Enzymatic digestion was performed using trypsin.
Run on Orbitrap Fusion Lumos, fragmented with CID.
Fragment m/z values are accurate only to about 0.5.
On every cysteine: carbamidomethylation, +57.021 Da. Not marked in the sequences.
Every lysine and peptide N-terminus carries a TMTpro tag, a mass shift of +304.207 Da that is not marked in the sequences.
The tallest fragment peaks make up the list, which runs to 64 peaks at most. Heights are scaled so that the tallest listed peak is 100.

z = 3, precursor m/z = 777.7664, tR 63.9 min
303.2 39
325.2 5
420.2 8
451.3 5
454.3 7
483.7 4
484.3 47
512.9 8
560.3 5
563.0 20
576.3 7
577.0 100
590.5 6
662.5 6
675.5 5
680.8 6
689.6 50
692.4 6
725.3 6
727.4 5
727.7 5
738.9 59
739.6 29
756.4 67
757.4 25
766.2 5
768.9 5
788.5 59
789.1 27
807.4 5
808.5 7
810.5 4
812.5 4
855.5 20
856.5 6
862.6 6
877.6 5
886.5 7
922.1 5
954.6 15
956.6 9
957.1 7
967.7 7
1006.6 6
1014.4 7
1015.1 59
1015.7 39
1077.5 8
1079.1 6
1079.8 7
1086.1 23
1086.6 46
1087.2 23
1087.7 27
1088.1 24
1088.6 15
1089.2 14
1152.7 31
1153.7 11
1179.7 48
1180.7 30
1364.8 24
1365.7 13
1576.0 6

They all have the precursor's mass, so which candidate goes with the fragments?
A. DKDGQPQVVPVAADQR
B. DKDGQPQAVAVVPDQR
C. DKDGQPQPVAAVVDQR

Answer: A (DKDGQPQVVPVAADQR). Counting the matched b and y ions gives 24 for A, 17 for B and 16 for C.

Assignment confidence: 0.99
Peak annotations:
- b(5) 2+, 577.0
- y(7), 756.4
- b(14) 2+, 1015.1
- b(9) 2+, 788.5
- b(8) 2+, 738.9
- b(7) 2+, 689.6
- y(11), 1179.7
- b(3) 2+, 484.3
- y(2), 303.2
- b(5), 1152.7
- y(11) 13C, 1180.7
- y(7) 13C, 757.4
- y(13), 1364.8
- y(8), 855.5
- y(9), 954.6
- y(13) 13C, 1365.7
- b(5) 13C, 1153.7
- y(15) 2+, 956.6
- b(4) 2+, 512.9
- b(1), 420.2
- b(11) 2+, 886.5
- b(3), 967.7
- b(9), 1576.0
- y(8) 13C, 856.5
- b(15) 2+, 1079.1
- y(11) 2+, 590.5
- b(11)-H2O 2+, 877.6
- b(12) 2+, 922.1
- y(5), 560.3